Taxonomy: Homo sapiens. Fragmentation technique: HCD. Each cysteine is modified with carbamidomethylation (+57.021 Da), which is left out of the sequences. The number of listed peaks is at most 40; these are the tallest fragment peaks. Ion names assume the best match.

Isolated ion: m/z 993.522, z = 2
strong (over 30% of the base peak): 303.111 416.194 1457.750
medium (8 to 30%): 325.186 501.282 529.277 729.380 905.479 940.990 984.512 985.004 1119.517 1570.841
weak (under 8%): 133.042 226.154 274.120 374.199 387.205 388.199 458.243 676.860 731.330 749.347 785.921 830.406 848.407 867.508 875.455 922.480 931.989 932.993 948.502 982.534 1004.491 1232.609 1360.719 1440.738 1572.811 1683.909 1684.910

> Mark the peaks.
133.042 -> imm. C(cam), 226.154 -> internal PK, 274.120 -> internal CL, 303.111 -> b3, 387.205 -> internal CLL, 388.199 -> a4, 416.194 -> b4, 458.243 -> internal ACLL, 501.282 -> a5, 529.277 -> b5, 729.380 -> y13(2+), 785.921 -> y14(2+), 867.508 -> b8, 875.455 -> y8, 905.479 -> b16(2+), 922.480 -> y16(2+), 931.989 -> b17-H2O(2+), 940.990 -> b17(2+), 982.534 -> b9, 984.512 -> precursor-H2O(2+), 985.004 -> precursor-NH3(2+), 1004.491 -> y9, 1119.517 -> y10, 1232.609 -> y11, 1440.738 -> y13-NH3, 1457.750 -> y13, 1570.841 -> y14, 1683.909 -> y15, 1684.910 -> y15 iso1

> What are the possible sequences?
AACLLPKLDELRDEGKAS
Estimated confidence: 0.90